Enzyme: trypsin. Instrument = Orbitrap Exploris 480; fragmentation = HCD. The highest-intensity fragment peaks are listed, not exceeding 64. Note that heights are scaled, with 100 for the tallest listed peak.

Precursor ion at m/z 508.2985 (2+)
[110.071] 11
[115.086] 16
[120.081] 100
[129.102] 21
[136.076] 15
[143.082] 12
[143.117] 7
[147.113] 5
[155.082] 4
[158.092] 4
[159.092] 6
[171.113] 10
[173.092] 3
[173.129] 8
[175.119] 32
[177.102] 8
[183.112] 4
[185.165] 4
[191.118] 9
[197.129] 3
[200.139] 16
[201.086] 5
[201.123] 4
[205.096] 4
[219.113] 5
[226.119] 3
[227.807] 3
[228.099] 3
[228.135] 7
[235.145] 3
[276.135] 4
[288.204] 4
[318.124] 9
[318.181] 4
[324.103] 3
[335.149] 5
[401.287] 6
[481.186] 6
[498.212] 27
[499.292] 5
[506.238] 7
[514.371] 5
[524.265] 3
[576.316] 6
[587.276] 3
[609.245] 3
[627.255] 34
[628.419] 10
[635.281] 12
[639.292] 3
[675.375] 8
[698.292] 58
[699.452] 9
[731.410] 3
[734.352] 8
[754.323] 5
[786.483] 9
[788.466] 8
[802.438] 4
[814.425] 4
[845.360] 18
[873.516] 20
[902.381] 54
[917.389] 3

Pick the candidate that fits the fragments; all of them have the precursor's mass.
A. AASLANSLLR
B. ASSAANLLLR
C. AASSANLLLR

C, i.e. AASSANLLLR. Matched b and y fragment ions: 6 for A, 6 for B and 9 for C.

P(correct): 99%
Labelled peaks: [(175.119, "y1+"), (288.204, "y2+"), (401.287, "y3+"), (514.371, "y4+"), (628.419, "y5+"), (699.452, "y6+"), (786.483, "y7+"), (873.516, "y8+"), (143.082, "b2+"), (158.092, "y1-NH3+"), (115.086, "a2+"), (499.292, "precursor-H2O++")]
Another precursor seems to contribute: LGFAEYC[+57.0215]R (2+), giving b2+ 171.113, b3+ 318.181, y2+ 335.149, y3+ 498.212, y4+ 627.255, y5+ 698.292, y6+ 845.360, y7+ 902.381